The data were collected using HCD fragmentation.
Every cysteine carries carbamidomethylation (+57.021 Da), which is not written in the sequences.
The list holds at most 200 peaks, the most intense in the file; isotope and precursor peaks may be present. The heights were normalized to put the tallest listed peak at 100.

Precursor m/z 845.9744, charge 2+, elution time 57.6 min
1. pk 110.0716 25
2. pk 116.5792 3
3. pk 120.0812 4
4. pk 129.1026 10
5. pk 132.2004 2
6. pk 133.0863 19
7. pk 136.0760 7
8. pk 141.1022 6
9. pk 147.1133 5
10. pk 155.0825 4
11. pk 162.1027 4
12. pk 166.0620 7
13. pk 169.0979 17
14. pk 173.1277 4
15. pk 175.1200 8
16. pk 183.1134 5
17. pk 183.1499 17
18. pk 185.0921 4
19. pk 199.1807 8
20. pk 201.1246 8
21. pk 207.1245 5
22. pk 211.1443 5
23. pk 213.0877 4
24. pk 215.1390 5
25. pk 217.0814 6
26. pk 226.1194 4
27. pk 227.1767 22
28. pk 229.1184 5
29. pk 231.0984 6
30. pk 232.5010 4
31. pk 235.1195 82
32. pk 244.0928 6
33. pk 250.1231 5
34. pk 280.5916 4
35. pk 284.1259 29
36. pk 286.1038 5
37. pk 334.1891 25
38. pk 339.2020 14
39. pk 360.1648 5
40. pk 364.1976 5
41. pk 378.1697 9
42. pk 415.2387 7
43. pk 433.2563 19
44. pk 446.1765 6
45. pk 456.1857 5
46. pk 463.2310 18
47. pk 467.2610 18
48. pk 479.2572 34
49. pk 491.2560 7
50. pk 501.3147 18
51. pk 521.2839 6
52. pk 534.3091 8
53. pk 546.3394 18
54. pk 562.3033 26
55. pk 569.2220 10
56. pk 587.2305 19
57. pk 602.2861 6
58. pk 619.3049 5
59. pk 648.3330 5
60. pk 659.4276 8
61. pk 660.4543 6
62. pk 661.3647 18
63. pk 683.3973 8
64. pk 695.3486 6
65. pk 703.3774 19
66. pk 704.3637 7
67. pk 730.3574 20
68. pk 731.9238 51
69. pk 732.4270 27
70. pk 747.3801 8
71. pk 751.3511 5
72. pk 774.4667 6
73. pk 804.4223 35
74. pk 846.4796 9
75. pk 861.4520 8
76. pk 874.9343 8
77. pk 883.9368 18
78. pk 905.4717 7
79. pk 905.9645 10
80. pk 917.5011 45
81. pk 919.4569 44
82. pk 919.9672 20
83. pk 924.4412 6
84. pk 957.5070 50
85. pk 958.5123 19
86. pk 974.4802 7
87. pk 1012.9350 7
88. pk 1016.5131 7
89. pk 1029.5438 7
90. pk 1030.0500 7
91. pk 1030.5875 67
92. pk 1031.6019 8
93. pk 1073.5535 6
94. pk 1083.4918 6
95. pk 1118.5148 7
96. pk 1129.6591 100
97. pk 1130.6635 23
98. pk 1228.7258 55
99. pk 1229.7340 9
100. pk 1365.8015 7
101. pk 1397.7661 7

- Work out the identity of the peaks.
  - 175.1200: y1 +R
- 501.3147: y4 +NVI
- 703.3774: y6 +SD
- 804.4223: y7 +T
- 917.5011: y8 +L
- 1030.5875: y9 +L
- 1129.6591: y10 +V
- 1228.7258: y11 +V
- 1365.8015: y12 +H
- 683.3973: y12^2+
- 731.9238: y13^2+ +P
- 229.1184: b2 +LD
- 463.2310: b4 +PH
- 562.3033: b5 +V
- 661.3647: b6 +V
- 201.1246: a2
- 334.1891: internal PHV
- 433.2563: internal PHVV
- 546.3394: internal PHVVL
- 659.4276: internal PHVVLL
- 110.0716: imm. H
- 732.4270: y13^2+ 13C
- 1130.6635: y10 13C
- 1229.7340: y11 13C

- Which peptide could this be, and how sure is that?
  1. LDPHVVLLTSDNVIR (prob. 90%)